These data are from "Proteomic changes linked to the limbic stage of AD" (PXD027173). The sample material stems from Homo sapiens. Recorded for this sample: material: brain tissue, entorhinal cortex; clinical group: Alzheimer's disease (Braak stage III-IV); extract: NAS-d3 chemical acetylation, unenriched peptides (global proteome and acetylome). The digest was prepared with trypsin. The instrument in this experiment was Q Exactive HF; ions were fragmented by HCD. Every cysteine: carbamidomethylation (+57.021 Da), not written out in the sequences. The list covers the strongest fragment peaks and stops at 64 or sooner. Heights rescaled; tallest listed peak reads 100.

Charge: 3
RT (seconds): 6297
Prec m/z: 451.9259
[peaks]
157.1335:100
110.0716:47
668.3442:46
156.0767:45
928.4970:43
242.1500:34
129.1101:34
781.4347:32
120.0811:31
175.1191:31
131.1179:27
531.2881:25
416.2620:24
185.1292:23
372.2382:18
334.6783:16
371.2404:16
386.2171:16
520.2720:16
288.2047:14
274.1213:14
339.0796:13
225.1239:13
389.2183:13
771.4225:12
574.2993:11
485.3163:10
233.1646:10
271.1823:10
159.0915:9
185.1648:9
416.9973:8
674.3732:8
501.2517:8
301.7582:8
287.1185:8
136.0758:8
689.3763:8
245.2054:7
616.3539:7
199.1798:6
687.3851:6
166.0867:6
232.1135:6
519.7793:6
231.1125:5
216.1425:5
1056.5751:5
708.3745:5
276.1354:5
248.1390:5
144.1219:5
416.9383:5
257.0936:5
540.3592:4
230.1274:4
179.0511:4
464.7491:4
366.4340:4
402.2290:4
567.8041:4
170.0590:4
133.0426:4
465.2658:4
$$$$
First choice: AIIQFLHDQLR
Probability: 0.99
Modified residues: none; Theoretical neutral mass: 1352.7565 Da; Intensity explained: 55%; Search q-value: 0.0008; Species: Homo sapiens; Measured neutral mass: 1352.756 Da; Specificity: one end was not made by the enzyme
Peaks accounted for: 175.1191 (y1) | 288.2047 (y2) | 416.2620 (y3) | 531.2881 (y4) | 668.3442 (y5) | 334.6783 (y5 2+) | 781.4347 (y6) | 928.4970 (y7) | 464.7491 (y7 2+) | 1056.5751 (y8) | 185.1292 (b2) | 519.7793 (y8-H2O 2+) | 520.2720 (y8-NH3 2+) | 157.1335 (a2) | 242.1500 (int(IQ)) | 248.1390 (int(QF-CO)) | 276.1354 (int(QF)) | 389.2183 (int(IQF)) | 110.0716 (imm. H) | 120.0811 (imm. F)